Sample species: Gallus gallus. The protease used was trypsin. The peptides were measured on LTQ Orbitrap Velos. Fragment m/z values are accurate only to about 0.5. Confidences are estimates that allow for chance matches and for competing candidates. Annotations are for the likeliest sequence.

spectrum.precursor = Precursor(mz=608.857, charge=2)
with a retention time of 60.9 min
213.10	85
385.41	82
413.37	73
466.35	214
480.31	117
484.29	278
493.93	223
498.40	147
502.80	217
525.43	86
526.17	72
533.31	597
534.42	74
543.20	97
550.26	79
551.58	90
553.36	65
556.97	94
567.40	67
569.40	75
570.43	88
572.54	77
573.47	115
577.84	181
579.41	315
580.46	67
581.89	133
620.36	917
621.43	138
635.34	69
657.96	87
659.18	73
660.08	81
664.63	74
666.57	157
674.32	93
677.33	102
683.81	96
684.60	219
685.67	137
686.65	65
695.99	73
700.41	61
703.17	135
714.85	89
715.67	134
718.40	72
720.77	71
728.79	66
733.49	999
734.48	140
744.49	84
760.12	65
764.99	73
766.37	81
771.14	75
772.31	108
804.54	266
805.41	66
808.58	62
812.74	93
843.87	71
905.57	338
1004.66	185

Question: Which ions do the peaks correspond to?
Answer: y4 (533.31) | y5 (620.36) | y6 (733.49) | y7 (804.54) | y8 (905.57) | y9 (1004.66) | y9++ (502.80) | b2 (213.10) | b4 (413.37) | b5 (484.29) | b7 (684.60) | b5-H2O (466.35) | b6-H2O (579.41) | b7-H2O (666.57) | a4 (385.41) | a6 (569.40) | y4 isotope (534.42) | y5 isotope (621.43) | y6 isotope (734.48) | y7 isotope (805.41)

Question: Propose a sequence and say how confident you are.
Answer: LVVTALSPNFR
Probability correct: 0.99

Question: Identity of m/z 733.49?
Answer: The annotation at m/z 733.49 is y6, which stands for the last 6 residues (LSPNFR), charge 1+.

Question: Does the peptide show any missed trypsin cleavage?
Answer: The peptide contains none.

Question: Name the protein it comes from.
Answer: 15-oxoprostaglandin 13-reductase (ZADH2, A0A8V0X9H6), residues 53 to 63.